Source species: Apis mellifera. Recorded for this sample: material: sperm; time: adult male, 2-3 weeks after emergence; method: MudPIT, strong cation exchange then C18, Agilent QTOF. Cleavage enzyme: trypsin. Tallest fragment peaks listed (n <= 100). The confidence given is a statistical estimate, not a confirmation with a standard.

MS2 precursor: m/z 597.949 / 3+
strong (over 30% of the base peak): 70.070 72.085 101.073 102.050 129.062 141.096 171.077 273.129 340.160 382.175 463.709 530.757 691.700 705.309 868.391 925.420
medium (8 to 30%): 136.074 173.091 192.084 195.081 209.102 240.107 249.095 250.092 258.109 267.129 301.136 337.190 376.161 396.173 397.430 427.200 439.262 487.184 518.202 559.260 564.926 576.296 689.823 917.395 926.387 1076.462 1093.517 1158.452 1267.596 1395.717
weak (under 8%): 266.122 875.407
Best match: VPAEQSSPAGYEHYTR (confidence 90%)
Modifications: none
Formula: C78H114N22O27
Calculated monoisotopic mass: 1790.8224 Da
Observed mass: 1790.825 Da
Fragment ions: y(6) = 868.391, imm Q = 101.073, y(5) = 705.309, y(7) = 925.420, imm Y = 136.074, y(9)-NH3 = 1076.462, y(15)+++ = 564.926, y(4) = 576.296, y(9) = 1093.517, y(4)-NH3 = 559.260, y(11) = 1267.596, y(12)-NH3++ = 689.823